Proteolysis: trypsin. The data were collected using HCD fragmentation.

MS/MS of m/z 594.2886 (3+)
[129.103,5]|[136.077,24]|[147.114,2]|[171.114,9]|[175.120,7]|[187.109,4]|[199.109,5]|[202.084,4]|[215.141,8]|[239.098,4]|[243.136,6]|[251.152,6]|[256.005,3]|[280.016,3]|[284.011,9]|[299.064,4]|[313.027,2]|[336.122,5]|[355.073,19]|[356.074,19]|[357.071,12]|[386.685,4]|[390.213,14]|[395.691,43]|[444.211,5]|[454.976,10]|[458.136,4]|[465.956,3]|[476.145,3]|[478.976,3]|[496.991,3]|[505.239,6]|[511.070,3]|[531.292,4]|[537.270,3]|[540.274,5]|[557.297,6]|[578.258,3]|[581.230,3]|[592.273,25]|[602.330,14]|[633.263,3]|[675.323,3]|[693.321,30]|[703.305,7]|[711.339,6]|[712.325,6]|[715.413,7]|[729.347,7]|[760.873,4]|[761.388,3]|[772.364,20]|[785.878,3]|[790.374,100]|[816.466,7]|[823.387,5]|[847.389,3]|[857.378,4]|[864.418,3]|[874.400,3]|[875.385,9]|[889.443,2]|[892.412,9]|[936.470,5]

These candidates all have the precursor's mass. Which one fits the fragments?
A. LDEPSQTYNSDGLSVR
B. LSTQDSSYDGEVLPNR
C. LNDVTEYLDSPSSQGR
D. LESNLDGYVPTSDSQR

D.

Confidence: very strong, 99%
Fragment assignments:
ion	m/z
imm(Y)	136.077
internal-PT-CO	171.114
y1	175.120
internal-PT	199.109
internal-SN	202.084
a2	215.141
b2	243.136
internal-DGY	336.122
y7-H2O 2+	386.685
y3	390.213
y7 2+	395.691
b4	444.211
y4	505.239
b5-NH3	540.274
b5	557.297
y5	592.273
y6	693.321
b7-H2O	711.339
b7-NH3	712.325
b7	729.347
y7-H2O	772.364
y7	790.374
a8	864.418
b8-H2O	874.400
b8-NH3	875.385
y8	889.443
b8	892.412